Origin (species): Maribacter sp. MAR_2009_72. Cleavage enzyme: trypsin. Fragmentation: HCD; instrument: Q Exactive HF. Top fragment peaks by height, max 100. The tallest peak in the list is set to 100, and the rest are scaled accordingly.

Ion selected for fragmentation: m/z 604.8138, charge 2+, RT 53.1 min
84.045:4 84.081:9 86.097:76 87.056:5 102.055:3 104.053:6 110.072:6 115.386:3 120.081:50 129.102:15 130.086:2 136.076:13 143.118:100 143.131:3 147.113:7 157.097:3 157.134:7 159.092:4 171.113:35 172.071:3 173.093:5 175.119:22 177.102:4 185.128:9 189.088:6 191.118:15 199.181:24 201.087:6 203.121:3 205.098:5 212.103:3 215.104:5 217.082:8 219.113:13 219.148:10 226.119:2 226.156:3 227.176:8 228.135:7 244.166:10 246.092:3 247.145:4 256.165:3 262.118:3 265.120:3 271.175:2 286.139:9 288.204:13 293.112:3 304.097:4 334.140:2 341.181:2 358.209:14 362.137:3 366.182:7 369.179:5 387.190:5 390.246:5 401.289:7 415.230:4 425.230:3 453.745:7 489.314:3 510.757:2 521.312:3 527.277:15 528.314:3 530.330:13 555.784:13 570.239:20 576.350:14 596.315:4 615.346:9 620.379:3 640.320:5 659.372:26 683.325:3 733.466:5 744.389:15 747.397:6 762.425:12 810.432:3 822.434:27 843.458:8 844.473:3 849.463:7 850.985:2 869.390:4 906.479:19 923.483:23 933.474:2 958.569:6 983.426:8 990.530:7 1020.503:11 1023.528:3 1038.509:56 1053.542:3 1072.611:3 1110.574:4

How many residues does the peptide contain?
10 residues long.

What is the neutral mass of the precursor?
The expression (m/z − 1.00728) × 2 evaluates to 1207.613 Da.

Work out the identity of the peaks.
y1 +R 175.119
y2 +L 288.204
y3 +L 401.289
y4 +E 530.330
y5 +E 659.372
y6 +Y 822.434
y7 +T 923.483
y8 +D 1038.509
b2 +AV 171.113
b3 +D 286.139
b4 +T 387.190
y2-NH3 271.175
y8-H2O 1020.503
y8-H2O^2 510.757
b4-H2O 369.179
a2 143.118
internal DT-CO 189.088
internal LL-CO 199.181
internal VD 215.104
internal DT 217.082
internal LL 227.176
internal TY 265.120
internal YE 293.112
immonium E-H2O 84.045
immonium L/I 86.097
immonium E 102.055
immonium Y 136.076

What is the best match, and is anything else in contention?
* AVDTYEELLR (0.90)

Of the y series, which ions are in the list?
y1, y2, y3, y4, y5, y6, y7 and y8.

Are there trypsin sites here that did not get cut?
None.